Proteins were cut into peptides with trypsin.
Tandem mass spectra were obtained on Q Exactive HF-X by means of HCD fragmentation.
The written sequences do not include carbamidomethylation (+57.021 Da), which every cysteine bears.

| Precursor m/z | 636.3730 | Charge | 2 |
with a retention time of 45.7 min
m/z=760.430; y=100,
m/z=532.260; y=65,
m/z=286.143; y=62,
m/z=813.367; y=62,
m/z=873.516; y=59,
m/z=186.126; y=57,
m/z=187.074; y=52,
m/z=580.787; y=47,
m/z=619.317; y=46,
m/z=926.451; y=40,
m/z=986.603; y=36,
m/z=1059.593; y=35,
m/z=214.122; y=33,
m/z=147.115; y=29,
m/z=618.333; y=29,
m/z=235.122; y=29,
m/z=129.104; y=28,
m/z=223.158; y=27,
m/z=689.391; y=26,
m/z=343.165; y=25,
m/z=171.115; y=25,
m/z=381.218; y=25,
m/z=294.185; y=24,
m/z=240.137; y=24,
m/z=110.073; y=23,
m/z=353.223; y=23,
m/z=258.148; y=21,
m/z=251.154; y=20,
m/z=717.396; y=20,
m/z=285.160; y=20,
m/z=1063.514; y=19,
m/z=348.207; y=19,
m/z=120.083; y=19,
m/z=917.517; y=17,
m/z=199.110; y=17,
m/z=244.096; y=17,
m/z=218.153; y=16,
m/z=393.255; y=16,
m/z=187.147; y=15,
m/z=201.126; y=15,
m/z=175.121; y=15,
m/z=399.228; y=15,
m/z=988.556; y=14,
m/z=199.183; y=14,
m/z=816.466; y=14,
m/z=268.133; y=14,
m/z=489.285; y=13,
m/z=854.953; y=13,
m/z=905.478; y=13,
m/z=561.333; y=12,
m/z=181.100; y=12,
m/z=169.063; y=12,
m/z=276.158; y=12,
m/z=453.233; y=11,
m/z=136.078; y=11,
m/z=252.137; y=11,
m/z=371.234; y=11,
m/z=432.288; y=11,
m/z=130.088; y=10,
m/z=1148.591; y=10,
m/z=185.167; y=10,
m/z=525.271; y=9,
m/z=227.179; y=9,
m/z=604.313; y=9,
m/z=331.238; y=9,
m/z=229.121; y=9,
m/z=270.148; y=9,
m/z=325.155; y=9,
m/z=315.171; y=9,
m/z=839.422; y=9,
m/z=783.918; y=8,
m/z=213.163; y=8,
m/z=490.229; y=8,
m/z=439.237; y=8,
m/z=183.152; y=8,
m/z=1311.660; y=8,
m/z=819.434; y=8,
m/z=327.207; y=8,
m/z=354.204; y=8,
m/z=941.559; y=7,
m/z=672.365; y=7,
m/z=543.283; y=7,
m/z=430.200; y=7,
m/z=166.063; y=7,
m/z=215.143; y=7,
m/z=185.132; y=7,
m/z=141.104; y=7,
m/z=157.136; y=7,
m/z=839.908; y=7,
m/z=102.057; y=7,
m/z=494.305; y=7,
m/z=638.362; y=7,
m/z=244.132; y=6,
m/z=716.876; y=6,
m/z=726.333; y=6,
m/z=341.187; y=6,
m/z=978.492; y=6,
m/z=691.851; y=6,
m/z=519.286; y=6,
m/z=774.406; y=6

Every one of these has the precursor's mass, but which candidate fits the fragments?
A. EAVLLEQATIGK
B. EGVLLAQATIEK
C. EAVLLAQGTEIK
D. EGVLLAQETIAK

Best fit: D

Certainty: 99%
Labelled peaks: a1 (102.057) | y1-H2O (129.104) | y1-NH3 (130.088) | y1 (147.115) | b2-H2O (169.063) | b2 (187.074) | y2-NH3 (201.126) | y2 (218.153) | a3 (258.148) | b3-H2O (268.133) | b3 (286.143) | y3 (331.238) | a4 (371.234) | b4-H2O (381.218) | b4 (399.228) | int(AQET) (430.200) | y4 (432.288) | b5-H2O (494.305) | y5 (561.333) | y6-NH3 (672.365) | y6 (689.391) | y7 (760.430) | y8 (873.516) | y9 (986.603)
Likely co-fragmented peptide: IPHISTGDMFR [z=2] - y1 (175.121) | b3 (348.207) | y3 (453.233) | y6 (726.333) | y7 (813.367) | y8 (926.451) | y9 (1063.514)